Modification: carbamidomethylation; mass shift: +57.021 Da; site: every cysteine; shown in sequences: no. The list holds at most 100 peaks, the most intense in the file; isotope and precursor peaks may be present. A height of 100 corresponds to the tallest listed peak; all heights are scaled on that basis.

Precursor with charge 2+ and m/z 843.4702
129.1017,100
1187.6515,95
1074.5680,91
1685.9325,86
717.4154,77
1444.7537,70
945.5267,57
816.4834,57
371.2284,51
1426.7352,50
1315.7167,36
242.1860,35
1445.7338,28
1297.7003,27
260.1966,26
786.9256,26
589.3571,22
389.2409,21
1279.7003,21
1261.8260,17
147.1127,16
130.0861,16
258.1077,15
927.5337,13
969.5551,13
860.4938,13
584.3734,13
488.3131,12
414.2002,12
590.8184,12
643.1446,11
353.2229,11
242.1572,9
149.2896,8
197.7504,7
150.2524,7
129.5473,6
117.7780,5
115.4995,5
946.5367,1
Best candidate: LKEQLEEVGATVELK
Estimated probability: 99%
Other candidates: n/a
Modified residues: none | Elemental formula: C74H128N18O26 | Calculated monoisotopic mass: 1684.9247 Da | Precursor mass error: +0.7 ppm | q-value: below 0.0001 | Precursor neutral mass: 1684.926 Da | Order taken from the database: G9-A10
Peak identities:
  129.1017 y1-H2O
  130.0861 y1-NH3
  147.1127 y1
  242.1860 b2
  258.1077 int EQ
  260.1966 y2
  353.2229 b3-H2O
  371.2284 b3
  389.2409 y3
  488.3131 y4
  589.3571 y5
  590.8184 b11-H2O 2+
  717.4154 y7
  786.9256 y14 2+
  816.4834 y8
  945.5267 y9
  946.5367 y9 isotope
  1074.5680 y10
  1187.6515 y11
  1279.7003 b12-H2O
  1297.7003 b12
  1315.7167 y12
  1426.7352 b13
  1444.7537 y13
  1685.9325 p

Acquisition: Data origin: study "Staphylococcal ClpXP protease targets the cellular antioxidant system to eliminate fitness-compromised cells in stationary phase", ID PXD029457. Sampled organism(s): Staphylococcus aureus. Protease: trypsin. Acquisition instrument: Orbitrap Fusion Lumos.